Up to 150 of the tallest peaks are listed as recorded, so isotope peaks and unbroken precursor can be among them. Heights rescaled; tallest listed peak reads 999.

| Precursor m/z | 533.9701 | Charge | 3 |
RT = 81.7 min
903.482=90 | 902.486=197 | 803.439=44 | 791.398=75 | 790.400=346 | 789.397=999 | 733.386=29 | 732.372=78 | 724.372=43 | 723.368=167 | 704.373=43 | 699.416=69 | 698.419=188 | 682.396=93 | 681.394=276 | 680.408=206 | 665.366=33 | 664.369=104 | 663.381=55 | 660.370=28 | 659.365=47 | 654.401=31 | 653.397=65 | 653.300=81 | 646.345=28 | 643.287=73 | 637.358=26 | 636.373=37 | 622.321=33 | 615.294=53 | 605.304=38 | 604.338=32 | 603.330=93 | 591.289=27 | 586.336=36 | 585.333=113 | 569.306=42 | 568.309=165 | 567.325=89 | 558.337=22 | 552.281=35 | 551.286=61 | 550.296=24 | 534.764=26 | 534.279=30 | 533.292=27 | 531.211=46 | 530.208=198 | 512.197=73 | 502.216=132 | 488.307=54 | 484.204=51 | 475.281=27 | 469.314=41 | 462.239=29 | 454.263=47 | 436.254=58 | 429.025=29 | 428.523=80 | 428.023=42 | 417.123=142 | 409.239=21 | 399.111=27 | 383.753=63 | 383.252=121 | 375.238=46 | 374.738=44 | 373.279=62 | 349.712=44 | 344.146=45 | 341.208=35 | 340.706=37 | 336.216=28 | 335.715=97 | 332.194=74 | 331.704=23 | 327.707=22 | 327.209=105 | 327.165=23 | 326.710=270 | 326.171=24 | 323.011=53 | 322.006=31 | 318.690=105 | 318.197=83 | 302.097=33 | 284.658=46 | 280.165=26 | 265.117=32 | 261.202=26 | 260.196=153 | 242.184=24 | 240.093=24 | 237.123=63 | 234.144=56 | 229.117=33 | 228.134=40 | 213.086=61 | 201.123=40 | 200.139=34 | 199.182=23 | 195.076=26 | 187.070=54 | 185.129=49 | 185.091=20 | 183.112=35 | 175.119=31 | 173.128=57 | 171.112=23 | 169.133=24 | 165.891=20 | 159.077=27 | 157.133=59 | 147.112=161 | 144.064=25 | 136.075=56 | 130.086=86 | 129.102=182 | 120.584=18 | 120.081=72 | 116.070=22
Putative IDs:
1. QTKLNIIGEDDIIK | 0.99
Molecular formula: C70H122N18O24 | Theoretical neutral mass: 1598.8879 Da | Explained intensity: 52% | Bond coverage: 9 of 13 | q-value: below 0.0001 | Precursor neutral mass: 1598.888 Da | Order not fixed by the main ion series: Q1-N5
Peak identities: y1 = 147.11; y2 = 260.20; y3 = 373.28; y4 = 488.31; y5 = 603.33; y6 = 732.37; y7 = 789.40; y8 = 902.49; b5 = 585.33; b6 = 698.42; b6++ = 349.71; y1-H2O = 129.10; y1-NH3 = 130.09; y2-H2O = 242.18; b2-NH3 = 213.09; b4-NH3 = 454.26; b5-H2O = 567.33; b5-NH3 = 568.31; b5-NH3++ = 284.66; b6-H2O = 680.41; b6-NH3 = 681.39; b6-H2O++ = 340.71; b11-H2O++ = 605.30; int. GE-CO = 159.08; int. IG = 171.11; int. GE = 187.07; int. LN-CO = 200.14; int. DI-CO = 201.12; int. LN = 228.13; int. DI = 229.12; int. GED = 302.10; int. DDI = 344.15; int. GEDD = 417.12; int. KLNI = 469.31; y2 isotope = 261.20; b5 isotope = 586.34; y5 isotope = 604.34; b6-NH3 isotope = 682.40; y7 isotope = 790.40; y7 2nd isotope = 791.40; y8 isotope = 903.48

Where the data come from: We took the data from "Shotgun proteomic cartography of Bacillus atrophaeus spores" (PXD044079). The analysed material came from Bacillus atrophaeus ATCC 9372. The sample: strain: ATCC 9372; material: spores; extract: SDS-PAGE single band, trypsin digest. The protease here was trypsin. MS used: Q Exactive HF.